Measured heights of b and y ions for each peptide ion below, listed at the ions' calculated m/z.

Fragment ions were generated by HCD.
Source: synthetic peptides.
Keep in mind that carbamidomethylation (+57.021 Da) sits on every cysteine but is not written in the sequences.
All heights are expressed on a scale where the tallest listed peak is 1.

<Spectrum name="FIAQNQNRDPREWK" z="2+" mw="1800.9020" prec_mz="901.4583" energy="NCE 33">
<mz>261.160 333.192 715.389 735.366 735.863 972.501 1087.528</mz>
<intensity>0.030 0.020 1.000 0.020 0.020 0.010 0.940</intensity>
<ann>"b2" "y2" "y5" "b12++" "y11++" "b8" "b9"</ann>
</Spectrum>

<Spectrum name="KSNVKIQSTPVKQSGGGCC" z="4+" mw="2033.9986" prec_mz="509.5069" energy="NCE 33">
<mz>179.048 216.134 339.079 399.745 429.246 443.261 480.284 493.785 528.302 542.311 547.309 557.341 566.316 591.846 619.660 655.893 670.425 719.922 848.971 986.563</mz>
<intensity>1.000 0.020 0.060 0.010 0.070 0.020 0.030 0.070 0.020 0.040 0.020 0.030 0.090 0.070 0.020 0.020 0.020 0.020 0.040 0.030</intensity>
<ann>"y1" "b2" "y2" "b7++" "b4" "b8++" "b13+++" "b9++" "b15+++" "b10++" "b16+++" "b5" "b17+++" "b11++" "b18+++" "b12++" "b6" "b13++" "b17++" "b9"</ann>
</Spectrum>

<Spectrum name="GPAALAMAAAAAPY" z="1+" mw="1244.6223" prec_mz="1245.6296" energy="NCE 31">
<mz>155.081 226.119 279.134 297.156 350.171 410.240 481.277 563.282 612.317 634.320 683.354 754.392 825.429 896.466 949.481 967.503</mz>
<intensity>0.030 0.150 0.290 0.410 0.070 0.430 1.000 0.040 0.420 0.020 0.700 0.810 0.770 0.460 0.070 0.090</intensity>
<ann>"b2" "b3" "y2" "b4" "y3" "b5" "b6" "y6" "b7" "y7" "b8" "b9" "b10" "b11" "y10" "b12"</ann>
</Spectrum>

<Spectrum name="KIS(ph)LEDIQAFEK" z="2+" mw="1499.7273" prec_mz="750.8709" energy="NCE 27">
<mz>147.113 242.186 276.155 409.185 423.224 494.261 504.244 539.763 622.320 651.311 735.404 766.338 850.430 879.422 979.473 1007.481 1078.518 1092.557 1225.586 1259.556 1354.629 1372.640</mz>
<intensity>0.673 1.000 0.769 0.154 0.654 0.731 0.250 0.154 0.577 0.288 0.865 0.442 0.635 0.308 0.885 0.308 0.519 0.808 0.308 0.865 0.327 0.154</intensity>
<ann>"y1" "b2" "y2" "b3" "y3" "y4" "b8++" "b9++" "y5" "b5" "y6" "b6" "y7" "b7" "y8" "b8" "b9" "y9" "b10" "y10" "b11" "y11"</ann>
</Spectrum>

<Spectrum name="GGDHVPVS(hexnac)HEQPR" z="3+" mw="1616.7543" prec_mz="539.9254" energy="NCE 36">
<mz>175.119 272.172 282.132 333.670 367.136 400.230 466.204 529.273 563.257 662.326 666.332</mz>
<intensity>0.050 0.150 0.020 0.200 1.000 0.220 0.950 0.380 0.070 0.060 0.190</intensity>
<ann>"y1" "y2" "b6++" "y5++" "b4" "y3" "b5" "y4" "b6" "b7" "y5"</ann>
</Spectrum>